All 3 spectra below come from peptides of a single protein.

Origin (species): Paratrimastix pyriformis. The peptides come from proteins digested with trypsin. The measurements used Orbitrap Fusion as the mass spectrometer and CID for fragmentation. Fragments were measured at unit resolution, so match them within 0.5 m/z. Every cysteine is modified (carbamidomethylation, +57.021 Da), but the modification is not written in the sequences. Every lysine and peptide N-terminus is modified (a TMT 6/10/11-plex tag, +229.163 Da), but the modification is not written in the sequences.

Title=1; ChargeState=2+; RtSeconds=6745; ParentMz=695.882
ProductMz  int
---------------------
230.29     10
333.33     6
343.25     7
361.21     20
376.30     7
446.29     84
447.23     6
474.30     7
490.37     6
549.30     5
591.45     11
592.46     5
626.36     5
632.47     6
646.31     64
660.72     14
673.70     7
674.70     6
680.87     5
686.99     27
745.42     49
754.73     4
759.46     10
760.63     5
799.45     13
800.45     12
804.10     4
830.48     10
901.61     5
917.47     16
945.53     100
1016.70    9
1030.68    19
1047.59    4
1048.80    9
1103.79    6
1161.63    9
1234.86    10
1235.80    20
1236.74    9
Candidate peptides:
1) MLGDLADASLR (very high)
Peak labels: a1 = 333.33; b1 = 361.21; y4 or a2 = 446.29; b2 = 474.30; y6 = 632.47; b4 = 646.31; precursor-18^2+ = 686.99; y7 = 745.42; b5 = 759.46; b5 isotope = 760.63; b6 = 830.48; y9 = 917.47; b7 = 945.53; b8 = 1016.70; y10 = 1030.68

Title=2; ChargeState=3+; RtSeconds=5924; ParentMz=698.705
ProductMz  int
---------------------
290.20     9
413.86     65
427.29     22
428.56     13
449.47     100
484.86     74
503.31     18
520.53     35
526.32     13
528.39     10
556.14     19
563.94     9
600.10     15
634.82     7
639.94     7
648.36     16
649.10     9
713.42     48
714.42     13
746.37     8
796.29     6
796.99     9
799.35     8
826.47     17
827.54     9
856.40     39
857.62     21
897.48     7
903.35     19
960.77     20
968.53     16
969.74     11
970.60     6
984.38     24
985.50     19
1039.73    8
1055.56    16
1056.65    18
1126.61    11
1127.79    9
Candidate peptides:
1) SADPLIAAAAQGCLVHDR (very high)
Peak labels: y2 = 290.20; b6^2+ = 413.86; y3 = 427.29; b7^2+ = 449.47; b8^2+ = 484.86; b3 = 503.31; b9^2+ = 520.53; y4 = 526.32; y9^2+ = 528.39; b10^2+ = 556.14; y10^2+ = 563.94; y12^2+ = 634.82; b12^2+ = 648.36; b5 = 713.42; b5 isotope = 714.42; y15^2+ = 796.29; y6 = 799.35; b6 = 826.47; b6 isotope = 827.54; y7 = 856.40; b7 = 897.48; b16^2+ = 903.35; b17^2+ = 960.77; b8 = 968.53; y8 = 984.38; b9 = 1039.73; y9 = 1055.56; y10 = 1126.61; y10 isotope = 1127.79

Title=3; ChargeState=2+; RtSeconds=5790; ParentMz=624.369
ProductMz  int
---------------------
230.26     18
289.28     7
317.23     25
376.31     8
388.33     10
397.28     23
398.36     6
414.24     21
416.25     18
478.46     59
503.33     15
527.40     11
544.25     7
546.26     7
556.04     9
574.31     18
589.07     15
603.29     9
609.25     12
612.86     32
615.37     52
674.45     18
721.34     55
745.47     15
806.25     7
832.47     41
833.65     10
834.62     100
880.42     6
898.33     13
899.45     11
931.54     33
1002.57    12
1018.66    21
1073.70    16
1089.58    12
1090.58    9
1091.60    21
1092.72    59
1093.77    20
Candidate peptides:
1) SVSAFLPAAR (very high)
Peak labels: a1 = 289.28; y3 or b1 = 317.23; a2 = 388.33; y4-17 = 397.28; y4 = 414.24; b2 = 416.25; b3 = 503.33; y5 = 527.40; a4 = 546.26; b4 = 574.31; precursor-18^2+ = 615.37; y6 = 674.45; b5 = 721.34; y7 = 745.47; y8 = 832.47; y8 isotope = 833.65; b6 = 834.62; y9 = 931.54; b8 = 1002.57; b9 = 1073.70

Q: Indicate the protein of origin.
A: Telomere length regulation protein conserved domain-containing protein (PAPYR_6930, A0ABQ8UE57).